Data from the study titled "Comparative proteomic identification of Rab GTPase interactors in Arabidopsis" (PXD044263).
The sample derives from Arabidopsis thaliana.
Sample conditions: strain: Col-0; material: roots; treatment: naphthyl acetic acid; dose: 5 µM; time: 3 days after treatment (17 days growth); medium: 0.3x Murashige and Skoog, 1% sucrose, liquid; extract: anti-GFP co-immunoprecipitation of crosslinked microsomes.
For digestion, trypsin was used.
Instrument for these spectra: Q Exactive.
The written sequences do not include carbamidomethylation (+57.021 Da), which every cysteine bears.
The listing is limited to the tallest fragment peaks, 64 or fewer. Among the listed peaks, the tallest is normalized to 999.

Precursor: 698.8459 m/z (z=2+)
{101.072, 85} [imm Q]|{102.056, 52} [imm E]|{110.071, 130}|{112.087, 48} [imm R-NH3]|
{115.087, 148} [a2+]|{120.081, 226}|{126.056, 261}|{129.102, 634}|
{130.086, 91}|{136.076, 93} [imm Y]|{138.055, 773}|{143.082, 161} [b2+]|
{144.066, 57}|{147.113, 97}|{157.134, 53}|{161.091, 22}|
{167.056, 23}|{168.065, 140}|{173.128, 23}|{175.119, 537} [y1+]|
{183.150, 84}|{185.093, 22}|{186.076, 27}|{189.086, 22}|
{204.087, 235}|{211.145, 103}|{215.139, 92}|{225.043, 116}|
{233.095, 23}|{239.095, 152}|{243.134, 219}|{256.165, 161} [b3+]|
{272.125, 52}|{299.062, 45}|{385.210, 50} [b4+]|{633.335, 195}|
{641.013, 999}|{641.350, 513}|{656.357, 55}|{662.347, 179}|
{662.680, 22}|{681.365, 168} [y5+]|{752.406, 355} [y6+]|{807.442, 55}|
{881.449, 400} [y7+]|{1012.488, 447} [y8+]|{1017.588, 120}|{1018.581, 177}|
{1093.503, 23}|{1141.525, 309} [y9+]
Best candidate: AALEMEASQYKR, secure, 99%
Modified residues: none; Monoisotopic mass: 1395.6816 Da; Backbone bonds with an ion: 7 of 11; Neutral mass: 1395.677 Da